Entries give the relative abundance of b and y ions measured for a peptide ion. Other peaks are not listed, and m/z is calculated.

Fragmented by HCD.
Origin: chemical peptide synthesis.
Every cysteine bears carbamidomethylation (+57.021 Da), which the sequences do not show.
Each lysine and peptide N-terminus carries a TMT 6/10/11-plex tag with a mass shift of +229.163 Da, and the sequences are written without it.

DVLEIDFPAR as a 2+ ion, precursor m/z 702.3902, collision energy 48
175.119 = 80 <y1>, 246.156 = 3 <y2>,
343.209 = 24 <y3>, 345.197 = 100 <b1>,
444.266 = 54 <b2>, 490.277 = 93 <y4>,
557.350 = 38 <b3>, 605.304 = 3 <y5>,
686.392 = 44 <b4>, 799.476 = 3 <b5>,
914.503 = 23 <b6>

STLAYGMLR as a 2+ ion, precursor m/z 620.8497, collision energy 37
175.119 = 100 <y1>, 288.203 = 28 <y2>,
317.202 = 24 <b1>, 418.250 = 24 <b2>,
419.243 = 8 <y3>, 476.265 = 9 <y4>,
531.334 = 36 <b3>, 602.371 = 72 <b4>,
639.328 = 14 <y5>, 710.365 = 20 <y6>,
765.434 = 24 <b5>, 822.456 = 96 <b6>,
823.449 = 40 <y7>, 924.497 = 23 <y8>,
953.496 = 55 <b7>

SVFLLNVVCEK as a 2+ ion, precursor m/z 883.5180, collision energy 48
317.202 = 100 <b1>, 376.276 = 22 <y1>,
416.271 = 71 <b2>, 505.318 = 7 <y2>,
563.339 = 60 <b3>, 665.349 = 10 <y3>,
676.423 = 28 <b4>, 764.417 = 5 <y4>,
789.507 = 10 <b5>, 863.486 = 1 <y5>,
903.550 = 8 <b6>, 977.529 = 1 <y6>